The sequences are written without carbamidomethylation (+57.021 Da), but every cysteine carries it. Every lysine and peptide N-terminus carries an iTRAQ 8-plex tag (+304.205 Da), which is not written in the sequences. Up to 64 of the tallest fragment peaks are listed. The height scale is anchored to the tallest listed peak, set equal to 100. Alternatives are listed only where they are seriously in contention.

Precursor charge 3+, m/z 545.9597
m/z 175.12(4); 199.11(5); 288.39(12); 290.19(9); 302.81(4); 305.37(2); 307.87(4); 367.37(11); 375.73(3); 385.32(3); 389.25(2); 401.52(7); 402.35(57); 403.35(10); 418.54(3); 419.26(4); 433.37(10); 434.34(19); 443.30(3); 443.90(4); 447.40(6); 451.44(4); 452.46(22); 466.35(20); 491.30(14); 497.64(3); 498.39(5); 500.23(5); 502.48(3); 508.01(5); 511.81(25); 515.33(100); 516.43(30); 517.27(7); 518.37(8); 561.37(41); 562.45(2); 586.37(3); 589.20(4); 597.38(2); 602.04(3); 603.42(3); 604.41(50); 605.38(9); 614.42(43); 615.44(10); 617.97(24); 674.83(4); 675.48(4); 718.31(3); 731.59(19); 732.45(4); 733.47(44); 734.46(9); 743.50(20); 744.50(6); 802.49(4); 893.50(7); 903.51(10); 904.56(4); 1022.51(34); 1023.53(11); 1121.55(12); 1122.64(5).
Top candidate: EGIECEVINLR, 99%
Modifications: only the fixed ones
Monoisotopic mass: 1634.8605 Da
Error: -1.9 ppm
Source protein: Pyruvate dehydrogenase E1 component subunit beta, mitochondrial (Pdhb, P49432)
Residues: 259-269
Neutral mass: 1634.857 Da
Identified fragments:
- y4, 515.33
- y3, 402.35
- b3, 604.41
- b4, 733.47
- y5, 614.42
- b7²⁺, 561.37
- b6, 1022.51
- y4 13C, 516.43
- b6²⁺, 511.81
- b8²⁺, 617.97
- y7²⁺, 452.46
- y6, 743.50
- b10²⁺, 731.59
- b1, 434.34
- b2, 491.30
- b7, 1121.55
- y2, 288.39
- b4²⁺, 367.37
- b6 13C, 1023.53
- y5 13C, 615.44
- y7, 903.51
- y3 13C, 403.35
- b4 13C, 734.46
- b3 13C, 605.38
- b5, 893.50
- y6 13C, 744.50
- b5²⁺, 447.40
- y4-NH3, 498.39
- b7 13C, 1122.64
- y5²⁺, 307.87
- y1, 175.12
- b9²⁺, 674.83
- y7 13C, 904.56
- y7-H2O²⁺, 443.30
- b3-H2O, 586.37
- y10²⁺, 602.04
- y3-NH3, 385.32
- y5-NH3, 597.38

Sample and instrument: Biological source: Rattus rattus. Experimental condition: material: INS-1E insulinoma cells; strain: INS-1E. Cleavage enzyme: trypsin. Fragmentation was carried out by CID, with LTQ Orbitrap Velos as the instrument. Fragment masses are of low resolution, good to about 0.5 m/z.